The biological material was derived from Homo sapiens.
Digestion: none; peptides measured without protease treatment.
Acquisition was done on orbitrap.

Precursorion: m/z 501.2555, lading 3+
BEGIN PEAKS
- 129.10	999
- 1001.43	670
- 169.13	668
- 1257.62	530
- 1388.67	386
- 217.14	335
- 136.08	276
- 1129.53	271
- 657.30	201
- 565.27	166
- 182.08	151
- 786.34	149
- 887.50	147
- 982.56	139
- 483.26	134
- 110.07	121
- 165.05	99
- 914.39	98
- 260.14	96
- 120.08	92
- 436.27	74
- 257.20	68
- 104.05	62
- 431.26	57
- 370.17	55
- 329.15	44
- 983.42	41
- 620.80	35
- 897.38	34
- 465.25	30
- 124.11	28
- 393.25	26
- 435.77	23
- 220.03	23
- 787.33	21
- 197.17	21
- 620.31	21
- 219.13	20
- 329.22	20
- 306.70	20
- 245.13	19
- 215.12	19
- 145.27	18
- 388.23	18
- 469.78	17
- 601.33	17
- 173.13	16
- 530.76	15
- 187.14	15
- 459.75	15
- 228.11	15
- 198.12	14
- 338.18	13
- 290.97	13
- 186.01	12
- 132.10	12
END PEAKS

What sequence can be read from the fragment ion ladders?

Neutral precursor mass: 1500.745 Da, from m/z 501.2555 at charge 3+.

y ladder, starting at 19.018 for water plus a proton, read from the C-terminus:
y1 182.08: +163.06 = Y
y2 329.15: +147.07 = F
y 657.30: +328.15 = a gap, not read here
y 786.34: +129.04 = E
y 914.39: +128.05 = Q
y 1001.43: +87.04 = S
y 1129.53: +128.10 = K
y 1257.62: +128.09 = K
y 1388.67: +131.05 = M
End of the y ladder to MH+: 113.08 = L/I

Together the steps give LMKKSQE{328.15}FY, with each open stretch written as its mass. L is written for L/I.

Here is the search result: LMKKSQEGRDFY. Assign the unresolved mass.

Gap 328.15 -> GRD (328.150)
Calculated mass 1500.739 Da; observed 1500.745 Da.

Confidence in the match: 0.99
Peak labels: y1 182.08, y2 329.15, y5 657.30, y6 786.34, y7 914.39, y8 1001.43, y9 1129.53, y9(2+) 565.27, y10 1257.62, y11 1388.67, b2 245.13, y7-NH3 897.38, y8-H2O 983.42, y10-H2O(2+) 620.31, y10-NH3(2+) 620.80, a2 217.14, internal KK 257.20, internal MK 260.14, M immonium 104.05, F immonium 120.08, Y immonium 136.08